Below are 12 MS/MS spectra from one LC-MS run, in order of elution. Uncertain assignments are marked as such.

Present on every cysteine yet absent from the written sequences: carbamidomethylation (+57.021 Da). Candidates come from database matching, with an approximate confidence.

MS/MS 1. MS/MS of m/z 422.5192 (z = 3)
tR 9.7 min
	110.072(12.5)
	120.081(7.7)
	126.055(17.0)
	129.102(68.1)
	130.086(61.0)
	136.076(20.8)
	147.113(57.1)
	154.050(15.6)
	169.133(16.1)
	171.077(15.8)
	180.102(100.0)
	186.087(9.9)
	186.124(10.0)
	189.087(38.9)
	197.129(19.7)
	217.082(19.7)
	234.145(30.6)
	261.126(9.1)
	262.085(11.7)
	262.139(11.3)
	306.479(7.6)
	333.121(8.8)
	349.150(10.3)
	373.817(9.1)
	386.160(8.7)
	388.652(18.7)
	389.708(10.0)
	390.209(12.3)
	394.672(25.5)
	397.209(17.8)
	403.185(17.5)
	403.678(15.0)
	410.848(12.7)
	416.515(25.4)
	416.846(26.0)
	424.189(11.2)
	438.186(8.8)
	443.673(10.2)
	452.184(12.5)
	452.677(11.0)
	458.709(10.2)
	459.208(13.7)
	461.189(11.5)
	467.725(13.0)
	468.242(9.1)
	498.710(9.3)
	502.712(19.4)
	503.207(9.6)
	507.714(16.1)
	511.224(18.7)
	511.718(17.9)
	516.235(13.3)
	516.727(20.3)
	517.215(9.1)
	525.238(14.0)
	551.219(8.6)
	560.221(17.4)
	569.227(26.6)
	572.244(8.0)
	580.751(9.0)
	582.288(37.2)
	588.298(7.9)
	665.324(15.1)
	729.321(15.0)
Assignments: y1-H2O at 129.102, y1-NH3 at 130.086, y1 at 147.113, a2 at 189.087, precursor-NH3+++ at 416.846, precursor-H2O+++ at 416.515, y8-NH3++ at 516.727, b2 at 217.082, b8++ at 502.712, b6++ at 388.652, b9++ at 560.221, y8++ at 525.238, y8-H2O++ at 516.235, imm H at 110.072, y2 at 262.139, y9-H2O++ at 580.751, b7++ at 438.186, b9-H2O++ at 551.219
First choice: SEDLHRVEDK, carrying a calcium ion in place of two protons (+37.947 Da) at an undetermined site, probable
Precursor neutral mass: 1264.536 Da

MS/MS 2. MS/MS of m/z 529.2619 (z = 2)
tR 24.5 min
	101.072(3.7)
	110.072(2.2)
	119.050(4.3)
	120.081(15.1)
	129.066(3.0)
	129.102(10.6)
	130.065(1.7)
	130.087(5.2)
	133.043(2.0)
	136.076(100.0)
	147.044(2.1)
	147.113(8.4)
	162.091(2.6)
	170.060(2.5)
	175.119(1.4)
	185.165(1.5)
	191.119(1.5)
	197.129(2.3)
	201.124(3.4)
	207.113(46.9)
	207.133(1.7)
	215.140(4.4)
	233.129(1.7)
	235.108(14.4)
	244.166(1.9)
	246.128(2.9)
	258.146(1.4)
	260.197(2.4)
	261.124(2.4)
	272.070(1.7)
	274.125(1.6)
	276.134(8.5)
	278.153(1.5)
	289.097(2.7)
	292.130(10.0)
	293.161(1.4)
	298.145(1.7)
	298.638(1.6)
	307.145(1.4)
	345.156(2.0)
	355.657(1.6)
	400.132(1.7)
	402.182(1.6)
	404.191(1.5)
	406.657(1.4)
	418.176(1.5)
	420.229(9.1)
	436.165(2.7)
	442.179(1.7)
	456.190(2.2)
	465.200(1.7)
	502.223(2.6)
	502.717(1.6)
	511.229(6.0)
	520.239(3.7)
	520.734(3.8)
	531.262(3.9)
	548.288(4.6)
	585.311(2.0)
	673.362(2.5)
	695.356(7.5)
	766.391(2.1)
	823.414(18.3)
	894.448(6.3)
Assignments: imm Y at 136.076, a2 at 207.113, y7 at 823.414, imm F at 120.081, b2 at 235.108, y1-H2O at 129.102, b3 at 292.130, y3 at 420.229, int(FQ) at 276.134, y1 at 147.113, y5 at 695.356, y8 at 894.448, y1-NH3 at 130.087, y4 at 548.288, y4-NH3 at 531.262, imm Q at 101.072, int(AG) at 129.066, int(CL-CO) at 246.128, int(QC) at 289.097, int(FQC) at 436.165, y2 at 260.197, y6 at 766.391, imm C(cam) at 133.043, b4-H2O at 345.156, int(CL) at 274.125, int(QCL) at 402.182, int(GAFQ) at 404.191
First choice: YAGAFQCLK, confident
Elemental formula: C48H72N12O13S
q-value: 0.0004
Precursor neutral mass: 1056.509 Da

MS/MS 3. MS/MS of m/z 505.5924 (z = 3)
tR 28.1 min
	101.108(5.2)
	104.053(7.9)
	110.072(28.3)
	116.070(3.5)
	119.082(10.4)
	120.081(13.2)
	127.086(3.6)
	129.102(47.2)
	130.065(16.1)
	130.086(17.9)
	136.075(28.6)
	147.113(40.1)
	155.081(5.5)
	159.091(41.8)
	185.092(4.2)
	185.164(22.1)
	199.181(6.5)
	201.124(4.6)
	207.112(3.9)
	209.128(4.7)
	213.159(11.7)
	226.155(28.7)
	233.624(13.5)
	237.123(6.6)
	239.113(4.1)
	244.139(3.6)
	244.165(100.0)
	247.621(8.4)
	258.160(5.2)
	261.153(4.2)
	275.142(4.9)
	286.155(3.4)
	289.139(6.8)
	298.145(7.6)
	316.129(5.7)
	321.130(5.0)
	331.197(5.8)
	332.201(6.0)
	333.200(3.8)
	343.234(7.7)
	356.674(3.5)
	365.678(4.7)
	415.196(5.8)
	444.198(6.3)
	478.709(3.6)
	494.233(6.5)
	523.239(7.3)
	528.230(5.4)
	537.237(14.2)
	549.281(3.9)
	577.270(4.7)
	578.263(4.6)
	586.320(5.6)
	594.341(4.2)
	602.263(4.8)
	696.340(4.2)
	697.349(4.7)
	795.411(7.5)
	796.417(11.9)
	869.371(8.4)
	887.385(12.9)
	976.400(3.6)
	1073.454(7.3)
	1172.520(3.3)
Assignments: y2 at 244.165, y1-H2O at 129.102, imm W at 159.091, y1 at 147.113, y2-H2O at 226.155, imm Y at 136.075, imm H at 110.072, y1-NH3 at 130.086, b9++ at 537.237, b8 at 887.385, b8-H2O at 869.371, b5++ at 247.621, y3 at 343.234, b6++ at 298.145, b6-H2O++ at 289.139, b5 at 494.233, b8++ at 444.198, int(EWV) at 415.196, int(EW) at 316.129, b2 at 155.081, b9-H2O++ at 528.230, int(WV-CO) at 258.160, imm K at 101.108, b6-H2O at 577.270, int(YEWV) at 578.263, int(TH) at 239.113, a2 at 127.086, int(WV) at 286.155
First choice: PGTTHTYEWVVPK, confident
Elemental formula: C71H103N17O20
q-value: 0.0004
Precursor neutral mass: 1513.755 Da

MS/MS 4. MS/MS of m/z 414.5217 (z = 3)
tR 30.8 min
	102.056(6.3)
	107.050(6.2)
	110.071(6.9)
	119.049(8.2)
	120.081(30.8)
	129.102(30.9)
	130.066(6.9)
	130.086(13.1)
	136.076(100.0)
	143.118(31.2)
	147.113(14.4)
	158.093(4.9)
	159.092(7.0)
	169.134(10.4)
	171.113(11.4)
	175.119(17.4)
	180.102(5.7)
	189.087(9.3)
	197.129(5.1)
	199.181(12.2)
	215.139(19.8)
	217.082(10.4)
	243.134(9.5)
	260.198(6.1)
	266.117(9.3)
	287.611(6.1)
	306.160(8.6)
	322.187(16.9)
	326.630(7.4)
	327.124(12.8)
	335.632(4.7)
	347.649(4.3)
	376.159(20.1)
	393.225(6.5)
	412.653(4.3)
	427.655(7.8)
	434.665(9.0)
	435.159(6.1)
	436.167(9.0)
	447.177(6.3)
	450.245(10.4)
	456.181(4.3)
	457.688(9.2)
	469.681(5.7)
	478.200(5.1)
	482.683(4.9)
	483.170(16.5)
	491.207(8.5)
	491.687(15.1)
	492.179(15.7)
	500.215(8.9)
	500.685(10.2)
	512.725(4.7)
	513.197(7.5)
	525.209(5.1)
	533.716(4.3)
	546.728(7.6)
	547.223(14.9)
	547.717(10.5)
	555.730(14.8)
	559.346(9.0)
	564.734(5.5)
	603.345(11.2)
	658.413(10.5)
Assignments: y1-H2O at 129.102, a2 at 215.139, y9-H2O++ at 555.730, y1 at 147.113, y1-NH3 at 130.086, b2 at 243.134, y7-H2O++ at 434.665, y8++ at 500.215, y8-H2O++ at 491.207, imm W at 159.092, imm E at 102.056, y7-NH3++ at 435.159, y9++ at 564.734
First choice: IELTDWQGNK with a calcium ion in place of two protons (+37.947 Da); the site is not settled, unlikely
Precursor neutral mass: 1240.543 Da

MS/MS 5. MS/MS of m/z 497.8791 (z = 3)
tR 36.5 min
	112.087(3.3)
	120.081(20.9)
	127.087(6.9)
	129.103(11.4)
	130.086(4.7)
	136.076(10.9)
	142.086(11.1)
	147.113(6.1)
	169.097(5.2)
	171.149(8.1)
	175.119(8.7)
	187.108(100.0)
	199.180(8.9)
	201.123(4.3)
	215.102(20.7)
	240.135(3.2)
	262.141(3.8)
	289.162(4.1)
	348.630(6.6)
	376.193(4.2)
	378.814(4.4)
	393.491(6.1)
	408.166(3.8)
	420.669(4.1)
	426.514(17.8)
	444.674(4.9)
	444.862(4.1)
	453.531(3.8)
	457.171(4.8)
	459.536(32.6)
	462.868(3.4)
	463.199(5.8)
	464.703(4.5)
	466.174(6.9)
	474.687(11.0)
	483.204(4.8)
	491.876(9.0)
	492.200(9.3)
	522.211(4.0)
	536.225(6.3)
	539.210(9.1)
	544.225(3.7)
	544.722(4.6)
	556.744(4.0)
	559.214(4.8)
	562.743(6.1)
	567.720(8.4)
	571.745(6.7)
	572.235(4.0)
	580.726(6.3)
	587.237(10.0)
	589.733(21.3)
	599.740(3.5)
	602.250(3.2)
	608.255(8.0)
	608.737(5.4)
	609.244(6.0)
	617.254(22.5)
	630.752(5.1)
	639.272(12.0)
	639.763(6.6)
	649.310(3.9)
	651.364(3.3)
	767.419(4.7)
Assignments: a2 at 187.108, y12+++ at 459.536, y10++ at 589.733, imm F at 120.081, b2 at 215.102, y11+++ at 426.514, y11++ at 639.272, precursor-NH3+++ at 492.200, y9++ at 539.210, precursor-H2O+++ at 491.876, y1 at 175.119, y10-H2O++ at 580.726, y5 at 536.225, y10+++ at 393.491, y11-NH3++ at 630.752, int(VT) at 201.123, y4 at 376.193, y3 at 289.162, y6 at 649.310, imm R-NH3 at 112.087
First choice: DVVTENFLCSGGR + a calcium ion in place of two protons (+37.947 Da) (site open), probable
Precursor neutral mass: 1490.615 Da

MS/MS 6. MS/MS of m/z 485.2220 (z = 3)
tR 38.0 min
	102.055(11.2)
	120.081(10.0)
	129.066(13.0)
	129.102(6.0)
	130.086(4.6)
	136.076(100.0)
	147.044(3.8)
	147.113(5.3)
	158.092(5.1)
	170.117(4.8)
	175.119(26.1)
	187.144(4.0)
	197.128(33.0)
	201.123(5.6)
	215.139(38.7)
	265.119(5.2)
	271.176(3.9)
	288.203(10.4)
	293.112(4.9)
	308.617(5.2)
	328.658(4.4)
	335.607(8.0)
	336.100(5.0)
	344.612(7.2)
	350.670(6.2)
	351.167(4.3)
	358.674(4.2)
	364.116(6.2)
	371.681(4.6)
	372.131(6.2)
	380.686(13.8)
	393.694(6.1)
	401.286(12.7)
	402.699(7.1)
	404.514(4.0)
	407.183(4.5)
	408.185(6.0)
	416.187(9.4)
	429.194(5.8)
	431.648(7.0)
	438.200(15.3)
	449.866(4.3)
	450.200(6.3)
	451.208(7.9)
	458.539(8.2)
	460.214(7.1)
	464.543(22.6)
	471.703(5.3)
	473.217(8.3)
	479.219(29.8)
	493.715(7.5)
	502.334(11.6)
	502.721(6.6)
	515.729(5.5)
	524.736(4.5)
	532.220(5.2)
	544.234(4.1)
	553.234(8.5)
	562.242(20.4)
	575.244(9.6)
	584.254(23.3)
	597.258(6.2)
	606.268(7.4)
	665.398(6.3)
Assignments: imm Y at 136.076, a2 at 215.139, precursor-H2O+++ at 479.219, y1 at 175.119, y3 at 401.286, y4 at 502.334, a1 at 102.055, y2 at 288.203, y7-H2O++ at 451.208, y9++ at 606.268, y7++ at 460.214, y5 at 665.398, y9-H2O++ at 597.258, y8-H2O++ at 515.729, int(TY) at 265.119, y1-NH3 at 158.092, int(YE) at 293.112, y8++ at 524.736, y9+++ at 404.514, y2-NH3 at 271.176
First choice: EIYEDTYTLLR, carrying a calcium ion in place of two protons (+37.947 Da) at an undetermined site, probable
Precursor neutral mass: 1452.644 Da

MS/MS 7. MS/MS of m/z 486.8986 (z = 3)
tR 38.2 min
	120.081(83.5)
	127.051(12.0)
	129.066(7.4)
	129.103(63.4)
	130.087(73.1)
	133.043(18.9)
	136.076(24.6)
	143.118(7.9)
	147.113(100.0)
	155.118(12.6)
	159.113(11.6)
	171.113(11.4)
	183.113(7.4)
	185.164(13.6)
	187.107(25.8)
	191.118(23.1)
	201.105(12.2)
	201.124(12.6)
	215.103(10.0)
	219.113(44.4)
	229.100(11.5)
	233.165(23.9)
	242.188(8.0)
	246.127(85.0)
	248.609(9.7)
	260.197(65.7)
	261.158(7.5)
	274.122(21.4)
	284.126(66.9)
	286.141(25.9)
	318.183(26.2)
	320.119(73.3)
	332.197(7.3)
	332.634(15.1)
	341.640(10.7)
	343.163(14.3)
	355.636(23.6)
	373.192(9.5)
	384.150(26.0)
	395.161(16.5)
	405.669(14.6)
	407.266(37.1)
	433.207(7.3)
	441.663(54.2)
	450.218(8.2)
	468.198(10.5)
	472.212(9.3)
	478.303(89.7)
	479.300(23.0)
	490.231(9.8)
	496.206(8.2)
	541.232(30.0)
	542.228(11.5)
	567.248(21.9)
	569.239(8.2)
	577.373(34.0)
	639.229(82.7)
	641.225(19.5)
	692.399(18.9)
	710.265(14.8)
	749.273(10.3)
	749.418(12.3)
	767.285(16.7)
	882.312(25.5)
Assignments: y1 at 147.113, y4 at 478.303, a2 at 246.127, imm F at 120.081, y1-NH3 at 130.087, y2 at 260.197, y1-H2O at 129.103, int(AF) at 219.113, y3 at 407.266, y5 at 577.373, int(VAF) at 318.183, int(DVA) at 286.141, int(DV-CO) at 187.107, int(FI-CO) at 233.165, int(AF-CO) at 191.118, b2 at 274.122, y6 at 692.399, a1 at 133.043, int(AGDV) at 343.163, y7 at 749.418, int(VA) at 171.113, int(DV) at 215.103, b3 at 373.192, y2-H2O at 242.188, int(VA-CO) at 143.118, int(FI) at 261.158, int(AG) at 129.066, int(AFI) at 332.197, int(DVAF) at 433.207
First choice: CLVEDAGDVAFIK, carrying a sodium ion in place of a proton (+21.982 Da) at an undetermined site, probable
Precursor neutral mass: 1457.674 Da

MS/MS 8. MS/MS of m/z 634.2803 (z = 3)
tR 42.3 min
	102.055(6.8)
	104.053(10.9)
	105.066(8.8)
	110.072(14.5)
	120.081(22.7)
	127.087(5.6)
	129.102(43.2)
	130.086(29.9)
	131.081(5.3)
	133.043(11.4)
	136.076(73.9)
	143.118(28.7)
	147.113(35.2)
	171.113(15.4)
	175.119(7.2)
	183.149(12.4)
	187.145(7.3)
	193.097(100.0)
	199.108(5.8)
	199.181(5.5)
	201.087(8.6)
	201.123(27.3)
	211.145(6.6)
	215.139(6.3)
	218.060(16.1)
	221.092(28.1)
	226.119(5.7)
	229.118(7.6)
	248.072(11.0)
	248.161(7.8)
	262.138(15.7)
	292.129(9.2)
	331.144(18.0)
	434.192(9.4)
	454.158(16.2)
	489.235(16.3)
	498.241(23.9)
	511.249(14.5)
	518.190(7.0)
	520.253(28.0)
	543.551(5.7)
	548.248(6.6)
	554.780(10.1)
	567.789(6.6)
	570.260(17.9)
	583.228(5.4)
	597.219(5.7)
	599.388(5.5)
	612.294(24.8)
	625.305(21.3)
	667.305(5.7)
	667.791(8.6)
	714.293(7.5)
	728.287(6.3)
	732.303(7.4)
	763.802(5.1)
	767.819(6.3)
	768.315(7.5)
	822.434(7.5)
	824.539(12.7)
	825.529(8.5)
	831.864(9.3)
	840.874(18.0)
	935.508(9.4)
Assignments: a2 at 193.097, imm Y at 136.076, y1-H2O at 129.102, y1 at 147.113, y1-NH3 at 130.086, b2 at 221.092, imm F at 120.081, y15++ at 840.874, y2 at 262.138, y15-H2O++ at 831.864, b3 at 292.129, imm E at 102.055, y12++ at 667.305
First choice: GYAEFSVDQASYVALDK with a calcium ion in place of two protons (+37.947 Da) (unlocalised), possible
Precursor neutral mass: 1899.819 Da

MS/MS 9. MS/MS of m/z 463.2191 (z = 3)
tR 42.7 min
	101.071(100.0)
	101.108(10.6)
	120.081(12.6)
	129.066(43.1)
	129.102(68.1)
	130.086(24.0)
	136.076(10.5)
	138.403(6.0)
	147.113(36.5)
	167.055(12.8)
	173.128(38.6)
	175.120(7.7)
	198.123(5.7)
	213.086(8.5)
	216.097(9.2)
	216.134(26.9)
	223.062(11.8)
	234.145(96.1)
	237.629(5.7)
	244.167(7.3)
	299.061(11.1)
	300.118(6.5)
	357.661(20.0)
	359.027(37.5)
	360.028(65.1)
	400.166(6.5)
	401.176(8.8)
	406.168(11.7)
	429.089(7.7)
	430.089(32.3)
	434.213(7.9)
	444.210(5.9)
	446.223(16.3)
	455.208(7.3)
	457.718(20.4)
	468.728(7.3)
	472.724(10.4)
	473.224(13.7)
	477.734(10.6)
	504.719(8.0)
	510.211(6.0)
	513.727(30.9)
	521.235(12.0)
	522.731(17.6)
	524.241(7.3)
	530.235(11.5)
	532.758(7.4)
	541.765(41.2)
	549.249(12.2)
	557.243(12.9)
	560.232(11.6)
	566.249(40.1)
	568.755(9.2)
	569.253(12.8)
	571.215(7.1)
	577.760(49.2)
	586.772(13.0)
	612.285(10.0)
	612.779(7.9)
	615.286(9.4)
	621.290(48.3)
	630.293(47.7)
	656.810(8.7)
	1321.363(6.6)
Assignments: a2 at 101.071, y2 at 234.145, y1-H2O at 129.102, y11-H2O++ at 621.290, y11++ at 630.293, b2 at 129.066, y1 at 147.113, y2-H2O at 216.134, y1-NH3 at 130.086, y10++ at 586.772, imm F at 120.081, y9-H2O++ at 521.235, y9++ at 530.235, imm K at 101.108, y8++ at 472.724, b3 at 216.097, y12-H2O++ at 656.810, b5 at 444.210
First choice: GASLDFISLPDSK with a calcium ion in place of two protons (+37.947 Da) (unlocalised), probable
Precursor neutral mass: 1386.635 Da

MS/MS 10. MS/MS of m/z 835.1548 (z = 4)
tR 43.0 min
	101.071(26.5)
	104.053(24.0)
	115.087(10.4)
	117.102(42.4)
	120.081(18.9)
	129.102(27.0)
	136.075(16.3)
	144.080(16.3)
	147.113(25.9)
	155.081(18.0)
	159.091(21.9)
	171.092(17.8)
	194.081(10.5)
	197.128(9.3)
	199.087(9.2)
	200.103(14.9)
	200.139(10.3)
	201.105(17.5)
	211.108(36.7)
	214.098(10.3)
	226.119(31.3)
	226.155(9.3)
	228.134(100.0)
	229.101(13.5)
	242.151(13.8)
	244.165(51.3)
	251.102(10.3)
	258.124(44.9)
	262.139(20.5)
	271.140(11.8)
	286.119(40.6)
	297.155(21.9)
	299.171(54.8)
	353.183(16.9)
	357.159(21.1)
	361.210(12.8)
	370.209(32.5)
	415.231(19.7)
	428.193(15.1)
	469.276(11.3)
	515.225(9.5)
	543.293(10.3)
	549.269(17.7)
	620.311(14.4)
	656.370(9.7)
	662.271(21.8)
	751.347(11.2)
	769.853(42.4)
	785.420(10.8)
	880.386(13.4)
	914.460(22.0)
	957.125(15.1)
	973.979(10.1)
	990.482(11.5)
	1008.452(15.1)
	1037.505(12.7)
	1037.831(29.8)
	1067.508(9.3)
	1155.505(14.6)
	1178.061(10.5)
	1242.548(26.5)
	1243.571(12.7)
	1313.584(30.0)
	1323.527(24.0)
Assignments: b2 at 228.134, b3 at 299.171, y2 at 244.165, b2-NH3 at 211.108, b4 at 370.209, y30+++ M+1 at 1037.831, y1-H2O at 129.102, imm Q at 101.071, y1 at 147.113, imm M at 104.053, y8 at 914.460, y4 at 415.231, y3-NH3++ at 171.092, b4-NH3 at 353.183, imm Y at 136.075, y27+++ at 957.125, int(AAV) at 242.151, y30+++ at 1037.505, int(QAA) at 271.140, b5 at 469.276, y7 at 785.420, y5 at 543.293, a2 at 200.139, y6 at 656.370, y2-H2O at 226.155
First choice: VQAAVGPMTESLGEGQGQAAKDYIEELQGNPK with a sodium ion in place of a proton (+21.982 Da) (unlocalised), possible
Precursor neutral mass: 3336.590 Da

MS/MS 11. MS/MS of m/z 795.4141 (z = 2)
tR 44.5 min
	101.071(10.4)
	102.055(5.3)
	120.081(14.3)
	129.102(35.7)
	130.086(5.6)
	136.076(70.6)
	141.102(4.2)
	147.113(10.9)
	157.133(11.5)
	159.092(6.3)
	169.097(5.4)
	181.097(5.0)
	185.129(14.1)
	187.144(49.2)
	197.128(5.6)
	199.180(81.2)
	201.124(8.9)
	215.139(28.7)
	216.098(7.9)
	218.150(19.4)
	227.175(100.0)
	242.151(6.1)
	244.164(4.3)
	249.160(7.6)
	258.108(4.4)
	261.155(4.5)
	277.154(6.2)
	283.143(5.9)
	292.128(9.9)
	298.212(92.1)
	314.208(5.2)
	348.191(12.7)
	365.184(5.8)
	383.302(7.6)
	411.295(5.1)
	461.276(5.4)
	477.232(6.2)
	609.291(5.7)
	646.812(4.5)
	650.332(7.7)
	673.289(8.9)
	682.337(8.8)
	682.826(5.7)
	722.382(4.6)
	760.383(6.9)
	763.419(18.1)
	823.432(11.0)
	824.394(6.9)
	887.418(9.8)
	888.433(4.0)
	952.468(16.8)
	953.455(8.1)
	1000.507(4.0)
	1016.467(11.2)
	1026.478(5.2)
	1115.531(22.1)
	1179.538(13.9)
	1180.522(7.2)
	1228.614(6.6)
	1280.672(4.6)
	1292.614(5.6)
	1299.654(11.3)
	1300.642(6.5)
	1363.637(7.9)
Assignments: no assignments
First choice: no reliable match
Precursor neutral mass: 1588.814 Da

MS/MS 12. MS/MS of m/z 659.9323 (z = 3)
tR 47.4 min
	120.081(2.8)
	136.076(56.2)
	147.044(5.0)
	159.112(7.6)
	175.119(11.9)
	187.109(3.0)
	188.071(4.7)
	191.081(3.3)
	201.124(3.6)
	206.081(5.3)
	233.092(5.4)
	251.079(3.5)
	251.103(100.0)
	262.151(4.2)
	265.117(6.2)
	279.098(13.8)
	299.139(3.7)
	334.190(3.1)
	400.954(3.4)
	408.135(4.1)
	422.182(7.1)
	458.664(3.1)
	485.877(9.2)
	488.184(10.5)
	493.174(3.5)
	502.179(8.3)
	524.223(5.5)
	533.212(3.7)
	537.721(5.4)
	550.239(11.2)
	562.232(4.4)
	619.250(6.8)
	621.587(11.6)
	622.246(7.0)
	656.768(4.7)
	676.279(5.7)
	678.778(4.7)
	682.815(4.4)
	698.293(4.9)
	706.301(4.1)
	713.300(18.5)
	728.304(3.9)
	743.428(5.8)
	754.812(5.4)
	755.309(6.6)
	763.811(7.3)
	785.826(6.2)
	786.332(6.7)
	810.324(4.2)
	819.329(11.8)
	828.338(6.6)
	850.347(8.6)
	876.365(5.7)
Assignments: a2 at 251.103, imm Y at 136.076, y5 at 713.300, b2 at 279.098, y1 at 175.119, y14+++ at 621.587, y4 at 550.239, y13++ at 850.347, y3 at 422.182, y12++ M+1 at 786.332, y12++ at 785.826, y6 at 876.365, y12+++ at 524.223, y10++ at 678.778, y2 at 262.151, b3 at 408.135, y11++ at 728.304, y4-NH3 at 533.212
First choice: DYEDVITEVYYQCSR + a calcium ion in place of two protons (+37.947 Da) (site open), probable
Precursor neutral mass: 1976.775 Da

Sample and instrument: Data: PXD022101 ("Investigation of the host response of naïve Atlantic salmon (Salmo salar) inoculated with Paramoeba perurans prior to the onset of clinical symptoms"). Organism of origin: Salmo salar. Naive Atlantic salmon were challenged with the amoeba Paramoeba perurans, the cause of amoebic gill disease, and gill and serum were sampled from unchallenged controls and at 2, 3, 4, 7, 9, 11 and 14 days post-inoculation (four fish per timepoint). Label-free proteomics compared each timepoint with naive controls to characterise the early host immune response. This deposit holds serum runs only. The sample: material: blood serum. Proteolysis: trypsin. Instrument: Q Exactive; fragmentation: HCD.